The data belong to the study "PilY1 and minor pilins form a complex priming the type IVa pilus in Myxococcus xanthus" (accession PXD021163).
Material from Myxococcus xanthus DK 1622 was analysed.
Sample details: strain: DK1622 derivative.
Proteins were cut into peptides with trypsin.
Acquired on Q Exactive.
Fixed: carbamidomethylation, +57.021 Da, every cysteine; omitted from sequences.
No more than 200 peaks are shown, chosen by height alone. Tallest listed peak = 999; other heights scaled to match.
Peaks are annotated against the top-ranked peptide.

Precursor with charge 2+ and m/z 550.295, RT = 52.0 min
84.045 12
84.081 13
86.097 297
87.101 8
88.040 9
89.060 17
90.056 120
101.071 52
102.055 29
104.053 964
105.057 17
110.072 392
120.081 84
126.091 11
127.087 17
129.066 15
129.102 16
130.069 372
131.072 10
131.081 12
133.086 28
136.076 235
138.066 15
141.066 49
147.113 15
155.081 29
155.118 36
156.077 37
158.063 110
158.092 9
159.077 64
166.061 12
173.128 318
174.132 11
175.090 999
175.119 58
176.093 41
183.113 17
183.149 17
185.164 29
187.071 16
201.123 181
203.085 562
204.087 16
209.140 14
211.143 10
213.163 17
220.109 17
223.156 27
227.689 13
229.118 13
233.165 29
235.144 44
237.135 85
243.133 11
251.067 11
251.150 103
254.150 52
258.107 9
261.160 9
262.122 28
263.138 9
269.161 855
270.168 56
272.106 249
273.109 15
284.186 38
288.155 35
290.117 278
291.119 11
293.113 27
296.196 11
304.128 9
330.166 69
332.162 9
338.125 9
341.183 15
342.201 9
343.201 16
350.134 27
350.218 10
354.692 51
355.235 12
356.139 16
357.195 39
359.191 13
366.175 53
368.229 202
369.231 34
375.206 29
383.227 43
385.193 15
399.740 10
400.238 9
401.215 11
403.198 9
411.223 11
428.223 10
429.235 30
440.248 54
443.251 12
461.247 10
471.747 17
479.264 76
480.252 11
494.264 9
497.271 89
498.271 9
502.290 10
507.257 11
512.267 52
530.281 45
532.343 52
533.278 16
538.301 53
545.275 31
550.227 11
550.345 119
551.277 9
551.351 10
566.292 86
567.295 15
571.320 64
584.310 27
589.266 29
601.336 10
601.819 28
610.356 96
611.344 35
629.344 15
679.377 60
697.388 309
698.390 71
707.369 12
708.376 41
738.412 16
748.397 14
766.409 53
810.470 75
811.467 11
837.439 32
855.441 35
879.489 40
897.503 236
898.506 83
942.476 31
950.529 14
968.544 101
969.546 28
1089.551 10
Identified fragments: {"175.090": "a2", "104.053": "imm(M)", "269.161": "y2", "203.085": "b2", "110.072": "imm(H)", "173.128": "int. SL-CO", "697.388": "y6", "86.097": "imm(L/I)", "290.117": "b3", "272.106": "b3-H2O", "897.503": "y8", "368.229": "y3", "201.123": "int. SL", "251.150": "y2-H2O", "968.544": "y9", "610.356": "y5", "497.271": "y4", "237.135": "int. VH", "898.506": "y8 isotope", "479.264": "y4-H2O", "810.470": "y7", "698.390": "y6 isotope", "330.166": "int. SLE", "159.077": "int. AS", "679.377": "y6-H2O", "440.248": "y8-H2O++", "366.175": "int. EVH", "141.066": "int. AS-H2O", "176.093": "a2 isotope", "879.489": "y8-H2O", "288.155": "int. SLS", "369.231": "y3 isotope", "429.235": "int. SLEV", "102.055": "imm(E)", "375.206": "a4", "262.122": "a3", "969.546": "y9 isotope", "183.113": "int. SL-H2O", "105.057": "imm(M) isotope", "204.087": "b2 isotope", "385.193": "b4-H2O", "273.109": "b3-H2O isotope", "209.140": "int. VH-CO", "950.529": "y9-H2O", "359.191": "int. ASLS", "229.118": "int. EV", "84.045": "imm(E-H2O)", "443.251": "int. LSLE", "131.081": "int. AS-CO", "811.467": "y7 isotope", "243.133": "int. LE", "174.132": "int. SL-CO isotope", "291.119": "b3 isotope", "350.218": "y3-H2O", "403.198": "b4", "342.201": "int. LEV", "498.271": "y4 isotope", "87.101": "imm(L/I) isotope"}
Best match: MASLSLEVHL
Conf.: 99%
Runners-up: none
Molecular formula: C48H82N12O15S; Calculated monoisotopic mass: 1098.5743 Da; Explained intensity: 71%; Bond coverage: 8 of 9; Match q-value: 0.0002; Protein: TonB-dependent receptor (MXAN_7331, Q1CVX9); Protein's organism: Myxococcus xanthus; Order not shown by the fragments: H9-L10
Probable co-eluting peptide: ADYVLFSFHGLPER, 3+, precursor 550.95. Ions: y1 175.119, b2 187.071, b3 350.134, y3 401.215, y5 571.320, y6 708.376, y7 855.441, y8 942.476, y9 1089.551